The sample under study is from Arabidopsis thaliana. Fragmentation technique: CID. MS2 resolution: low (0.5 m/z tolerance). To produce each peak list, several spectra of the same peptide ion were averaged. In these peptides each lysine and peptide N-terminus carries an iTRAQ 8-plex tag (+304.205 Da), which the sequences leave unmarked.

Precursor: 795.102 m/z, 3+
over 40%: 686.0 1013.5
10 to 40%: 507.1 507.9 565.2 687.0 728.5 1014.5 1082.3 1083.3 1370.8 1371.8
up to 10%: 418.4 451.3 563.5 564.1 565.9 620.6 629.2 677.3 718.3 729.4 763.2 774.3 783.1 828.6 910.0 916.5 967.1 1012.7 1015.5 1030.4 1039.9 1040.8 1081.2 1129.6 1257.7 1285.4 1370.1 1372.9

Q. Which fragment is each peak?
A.
* 451.3 = y1 +K
* 728.5 = y3 +YN
* 1013.5 = y6 +PGM
* 564.1 = y7^2 +L
* 418.4 = b1 +I
* 718.3 = b4 +ADN
* 1129.6 = b8
* 1257.7 = b9 +Q
* 1370.8 = b10 +L
* 686.0 = b10^2
* 763.2 = b12^2 +PG
* 828.6 = b13^2 +M
* 910.0 = b14^2 +Y
* 967.1 = b15^2 +N
* 565.2 = b8^2 or y2
* 729.4 = y3 13C
* 1014.5 = y6 13C
* 1371.8 = b10 13C

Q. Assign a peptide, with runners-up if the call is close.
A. {"IADNPTNVQLPGMYNK": 0.99}